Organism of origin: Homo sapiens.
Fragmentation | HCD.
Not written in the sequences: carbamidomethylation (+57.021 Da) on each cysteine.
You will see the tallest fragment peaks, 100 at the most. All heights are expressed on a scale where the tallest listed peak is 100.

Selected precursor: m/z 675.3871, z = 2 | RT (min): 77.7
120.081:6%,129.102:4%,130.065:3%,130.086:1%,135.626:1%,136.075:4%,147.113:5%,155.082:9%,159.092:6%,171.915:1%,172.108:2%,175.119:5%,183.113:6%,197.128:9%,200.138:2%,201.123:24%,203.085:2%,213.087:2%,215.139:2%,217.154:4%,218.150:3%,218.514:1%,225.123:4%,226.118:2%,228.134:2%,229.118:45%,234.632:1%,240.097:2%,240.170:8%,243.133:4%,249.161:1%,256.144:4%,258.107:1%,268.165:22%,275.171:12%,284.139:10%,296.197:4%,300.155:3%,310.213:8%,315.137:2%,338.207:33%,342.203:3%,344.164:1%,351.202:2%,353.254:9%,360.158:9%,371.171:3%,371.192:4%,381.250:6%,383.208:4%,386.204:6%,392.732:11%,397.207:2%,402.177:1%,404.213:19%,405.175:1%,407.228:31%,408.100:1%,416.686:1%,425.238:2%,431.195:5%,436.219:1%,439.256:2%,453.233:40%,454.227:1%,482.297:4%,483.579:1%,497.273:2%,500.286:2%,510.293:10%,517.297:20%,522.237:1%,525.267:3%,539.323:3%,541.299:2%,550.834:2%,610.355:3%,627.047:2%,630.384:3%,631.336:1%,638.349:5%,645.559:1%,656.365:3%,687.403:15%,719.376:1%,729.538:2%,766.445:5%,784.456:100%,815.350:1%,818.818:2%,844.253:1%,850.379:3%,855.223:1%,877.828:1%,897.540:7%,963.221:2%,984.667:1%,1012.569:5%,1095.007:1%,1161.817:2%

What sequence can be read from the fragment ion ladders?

For the precursor at m/z 675.3871 in charge state 2+, the neutral mass is 1348.760 Da.

Beginning at water plus a proton (19.018), read the y ions from the C-terminus:
y1 147.113: +128.095 = K
y2 218.150: +71.037 = A
y3 275.171: +57.021 = G
y4 404.213: +129.042 = E
y5 517.297: +113.084 = L/I
y6 630.384: +113.087 = L/I
y7 687.403: +57.019 = G
y8 784.456: +97.053 = P
y9 897.540: +113.084 = L/I
y10 1012.569: +115.029 = D
Last y ion to whole peptide (MH+): 337.20 = a gap (residues unknown)

From a start of one proton (1.007), the b ions read from the N-terminal end:
b ion 225.123: +224.116 = a gap (residues unknown)
b ion 338.207: +113.084 = L/I
b ion 453.233: +115.026 = D

These steps get as far as <gap 224.116>LDLPGLLEGAK, leaving the gaps open. Leu and Ile weigh the same, so both are written L.

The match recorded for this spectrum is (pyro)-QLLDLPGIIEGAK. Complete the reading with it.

The gap of 224.116 is (pyro)-QL, calculated 224.116.
Total: 1348.760 Da calculated, 1348.760 Da from the precursor.

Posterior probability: 99%
Fragment matches: y1 (147.113), y2 (218.150), y3 (275.171), y4 (404.213), y5 (517.297), y6 (630.384), y7 (687.403), y8 (784.456), y8^2 (392.732), y9 (897.540), y10 (1012.569), b2 (225.123), b3 (338.207), b4 (453.233), y1-18 (129.102), y1-17 (130.086), y2-18 (200.138), y2-17 (201.123), y4-18 (386.204), y8-18 (766.445), a2 (197.128), a3 (310.213), a4 (425.238), PG internal (155.082), IE-28 internal (215.139), LD internal (229.118), EGA-18 internal (240.097), IE internal (243.133), EGA internal (258.107), LPG internal (268.165), IEG internal (300.155), LLD internal (342.203), IEGA internal (371.192), LPGI internal (381.250), LDLP internal (439.256), PGIIE internal (510.293)